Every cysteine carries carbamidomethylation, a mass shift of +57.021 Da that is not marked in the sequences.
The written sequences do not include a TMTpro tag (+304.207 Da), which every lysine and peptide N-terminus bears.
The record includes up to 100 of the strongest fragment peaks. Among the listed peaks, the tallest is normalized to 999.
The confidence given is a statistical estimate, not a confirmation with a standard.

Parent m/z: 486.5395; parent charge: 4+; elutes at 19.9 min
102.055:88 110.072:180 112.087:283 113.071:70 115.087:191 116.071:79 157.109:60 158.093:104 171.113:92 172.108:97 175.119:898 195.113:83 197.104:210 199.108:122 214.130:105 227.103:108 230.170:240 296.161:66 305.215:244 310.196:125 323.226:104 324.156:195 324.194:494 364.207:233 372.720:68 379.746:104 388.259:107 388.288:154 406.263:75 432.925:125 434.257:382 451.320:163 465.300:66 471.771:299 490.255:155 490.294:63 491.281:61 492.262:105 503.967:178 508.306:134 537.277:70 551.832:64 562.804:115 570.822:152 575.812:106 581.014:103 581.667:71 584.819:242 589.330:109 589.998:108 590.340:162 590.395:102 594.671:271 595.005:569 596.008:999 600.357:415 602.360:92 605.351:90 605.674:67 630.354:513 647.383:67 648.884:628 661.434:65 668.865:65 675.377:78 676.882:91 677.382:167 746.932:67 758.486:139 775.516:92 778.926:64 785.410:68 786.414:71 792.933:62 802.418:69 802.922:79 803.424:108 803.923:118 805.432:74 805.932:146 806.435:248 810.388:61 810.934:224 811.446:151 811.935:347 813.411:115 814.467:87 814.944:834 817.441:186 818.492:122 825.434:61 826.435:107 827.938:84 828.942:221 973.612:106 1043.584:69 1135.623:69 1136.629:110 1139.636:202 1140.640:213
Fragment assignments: 175.119 = y1 +R | 775.516 = y4 +PAK | 388.259 = y4(2+) | 973.612 = y6 +PT | 551.832 = y7(2+) +E | 600.357 = y8(2+) +P | 648.884 = y9(2+) +P | 432.925 = y9(3+) | 503.967 = y11(3+) +GR | 434.257 = b1 +E | 491.281 = b2 +G | 647.383 = b3 +R | 324.194 = b3(2+) | 372.720 = b4(2+) +P | 584.819 = b8(2+) | 668.865 = b10(2+) +PA | 590.340 = b11(3+) +K | 157.109 = y1-H2O | 158.093 = y1-NH3 | 590.395 = y2-NH3 | 661.434 = y3-NH3 | 758.486 = y4-NH3 | 379.746 = y4-NH3(2+) | 746.932 = y11-NH3(2+) | 630.354 = b3-NH3 | 364.207 = b4-NH3(2+) | 575.812 = b8-H2O(2+) | 406.263 = a1 | 296.161 = PTP internal | 324.156 = PPE internal | 102.055 = immonium E | 112.087 = immonium R-NH3 | 305.215 = intact tag
Ranking:
#1 EGRPPEPTPAKR	confident, 99%
Mods: only the fixed ones; Monoisotopic mass: 1942.1245 Da; Precursor mass error: +2.2 ppm; Bonds covered: 9 of 11; From protein: Serine/arginine repetitive matrix protein 2 (SRRM2, Q9UQ35); Protein positions: 2592-2603; Measured neutral mass: 1942.129 Da; Order taken from the database: P7-T8, P9-A10

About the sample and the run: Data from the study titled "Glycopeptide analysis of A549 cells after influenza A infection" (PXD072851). Recorded for this sample: organism: Homo sapiens; influenza A virus; strain: A549; material: cells; fraction: F13. The protein sample was treated with trypsin for digestion. Fragmentation used: HCD.